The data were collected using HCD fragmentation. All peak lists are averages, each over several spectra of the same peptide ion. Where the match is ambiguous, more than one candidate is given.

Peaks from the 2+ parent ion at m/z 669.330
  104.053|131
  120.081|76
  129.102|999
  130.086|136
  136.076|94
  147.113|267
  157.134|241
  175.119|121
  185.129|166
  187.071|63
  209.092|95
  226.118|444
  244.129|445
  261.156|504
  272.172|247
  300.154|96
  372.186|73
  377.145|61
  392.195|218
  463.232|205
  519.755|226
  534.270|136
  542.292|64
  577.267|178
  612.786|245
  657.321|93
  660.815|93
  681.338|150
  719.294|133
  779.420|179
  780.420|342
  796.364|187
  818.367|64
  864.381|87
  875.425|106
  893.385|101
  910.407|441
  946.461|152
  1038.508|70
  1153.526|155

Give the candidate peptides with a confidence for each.
LADKNDFAAMNK
Match confidence: 99%
Other candidates: -

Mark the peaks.
y1 (147.113) | y2 (261.156) | y3 (392.195) | y4 (463.232) | y5 (534.270) | y6 (681.338) | y7 (796.364) | y8 (910.407) | y9 (1038.508) | y9++ (519.755) | y10 (1153.526) | y10++ (577.267) | y11++ (612.786) | b2 (185.129) | b3 (300.154) | b5 (542.292) | b6 (657.321) | b8 (875.425) | b9 (946.461) | y1-H2O (129.102) | y1-NH3 (130.086) | y2-NH3 (244.129) | y8-NH3 (893.385) | a2 (157.134) | parent-NH3++ (660.815) | internal AD (187.071) | internal NDF (377.145) | immonium M (104.053) | immonium F (120.081)